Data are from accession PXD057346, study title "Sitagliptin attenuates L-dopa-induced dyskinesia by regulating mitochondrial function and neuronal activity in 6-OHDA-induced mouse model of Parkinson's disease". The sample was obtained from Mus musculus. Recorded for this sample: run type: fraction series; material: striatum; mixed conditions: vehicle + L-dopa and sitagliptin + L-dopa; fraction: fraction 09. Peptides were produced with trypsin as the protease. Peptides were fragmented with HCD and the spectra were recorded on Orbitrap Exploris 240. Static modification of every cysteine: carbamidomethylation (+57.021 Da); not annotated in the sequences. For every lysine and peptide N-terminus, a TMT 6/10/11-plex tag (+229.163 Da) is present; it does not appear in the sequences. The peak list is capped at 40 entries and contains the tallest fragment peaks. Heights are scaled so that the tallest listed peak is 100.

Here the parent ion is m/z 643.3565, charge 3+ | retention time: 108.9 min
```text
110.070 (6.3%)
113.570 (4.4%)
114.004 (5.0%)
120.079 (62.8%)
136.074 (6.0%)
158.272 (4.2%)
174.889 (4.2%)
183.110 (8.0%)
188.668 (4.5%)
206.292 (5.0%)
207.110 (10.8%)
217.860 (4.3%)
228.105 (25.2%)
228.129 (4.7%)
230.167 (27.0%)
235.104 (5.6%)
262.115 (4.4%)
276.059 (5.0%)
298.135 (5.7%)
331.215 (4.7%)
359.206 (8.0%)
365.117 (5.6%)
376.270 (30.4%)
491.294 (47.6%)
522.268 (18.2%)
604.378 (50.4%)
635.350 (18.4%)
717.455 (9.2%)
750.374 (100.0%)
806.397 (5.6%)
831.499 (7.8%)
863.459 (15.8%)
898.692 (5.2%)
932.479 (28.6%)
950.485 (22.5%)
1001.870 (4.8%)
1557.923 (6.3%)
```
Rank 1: EYLDISFNILDK, confident
Mods: only the fixed ones
Precursor mass error: -12.0 ppm
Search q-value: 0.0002
Protein: Protein unc-79 homolog (Unc79, Q0KK59)
Precursor neutral mass: 1927.048 Da
Annotation:
```text
110.070 (6.3%) ?
113.570 (4.4%) ?
114.004 (5.0%) ?
120.079 (62.8%) imm(F)
136.074 (6.0%) imm(Y)
158.272 (4.2%) ?
174.889 (4.2%) ?
183.110 (8.0%) ?
188.668 (4.5%) ?
206.292 (5.0%) ?
207.110 (10.8%) int(SF-CO)
217.860 (4.3%) ?
228.105 (25.2%) ?
228.129 (4.7%) int(NI)
230.167 (27.0%) whole tag
235.104 (5.6%) int(SF)
262.115 (4.4%) int(FN)
276.059 (5.0%) ?
298.135 (5.7%) ?
331.215 (4.7%) a_1
359.206 (8.0%) b_1
365.117 (5.6%) ?
376.270 (30.4%) y_1
491.294 (47.6%) y_2
522.268 (18.2%) b_2
604.378 (50.4%) y_3
635.350 (18.4%) b_3
717.455 (9.2%) y_4
750.374 (100.0%) b_4
806.397 (5.6%) ?
831.499 (7.8%) y_5
863.459 (15.8%) b_5
898.692 (5.2%) ?
932.479 (28.6%) b_6-H2O
950.485 (22.5%) b_6
1001.870 (4.8%) ?
1557.923 (6.3%) ?
```